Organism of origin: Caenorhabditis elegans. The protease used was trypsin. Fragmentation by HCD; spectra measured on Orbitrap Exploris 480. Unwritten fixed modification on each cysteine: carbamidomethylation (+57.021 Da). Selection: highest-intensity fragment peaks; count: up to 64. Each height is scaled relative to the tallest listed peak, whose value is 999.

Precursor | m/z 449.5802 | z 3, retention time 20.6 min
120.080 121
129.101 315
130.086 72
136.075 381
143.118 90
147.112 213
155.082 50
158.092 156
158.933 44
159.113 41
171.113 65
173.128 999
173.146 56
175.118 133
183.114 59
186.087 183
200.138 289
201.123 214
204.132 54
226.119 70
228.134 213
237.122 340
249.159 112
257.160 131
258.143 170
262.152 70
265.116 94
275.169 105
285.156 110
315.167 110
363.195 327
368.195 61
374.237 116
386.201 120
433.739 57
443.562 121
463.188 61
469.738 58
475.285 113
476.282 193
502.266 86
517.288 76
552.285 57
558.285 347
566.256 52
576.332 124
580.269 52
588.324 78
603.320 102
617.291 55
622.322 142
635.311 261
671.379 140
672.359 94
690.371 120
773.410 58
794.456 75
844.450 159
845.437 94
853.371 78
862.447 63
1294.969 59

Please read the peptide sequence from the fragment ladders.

Precursor neutral mass is 1345.719 Da (m/z 449.5802, charge state 3+).

y ions, from the C-terminus, starting at water plus a proton (19.018):
y1 147.112: +128.094 = K
y2 275.169: +128.057 = Q
y3 374.237: +99.068 = V
y4 475.285: +101.048 = T
y5 576.332: +101.047 = T
y6 690.371: +114.039 = N
Spacing between the final y ion and MH+: 656.36 = a stretch that the mass alone does not identify

The b-ion series, read from the N-terminus, with a start of 1.007 (one proton):
b2 201.123: +200.116 = a mass that would fit L/I + S, or T + V
b3 315.167: +114.044 = N
b4 386.201: +71.034 = A

Between the cleavages of b 386.201 and y 690.371, by the precursor mass: 271.16 = a stretch that the mass alone does not identify

Sequence with mass gaps: {200.116}NA{271.16}NTTVQK.

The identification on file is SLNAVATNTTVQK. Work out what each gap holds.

The gap of 200.116 is SL, calculated 200.116.
The gap of 271.16 is VAT, calculated 271.153.
Peptide mass: 1345.720 Da (calculated).

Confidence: 99%
Ions assigned:
ion	m/z
y1-H2O	129.101
y1-NH3	130.086
y1	147.112
a2	173.128
b2-H2O	183.114
b2	201.123
y2-H2O	257.160
y2-NH3	258.143
y2	275.169
NAV internal	285.156
b3	315.167
b4-H2O	368.195
y3	374.237
b4	386.201
y4	475.285
y5	576.332
y6-H2O	672.359
y6	690.371
y7-H2O	773.410
y8-H2O	844.450
y8-NH3	845.437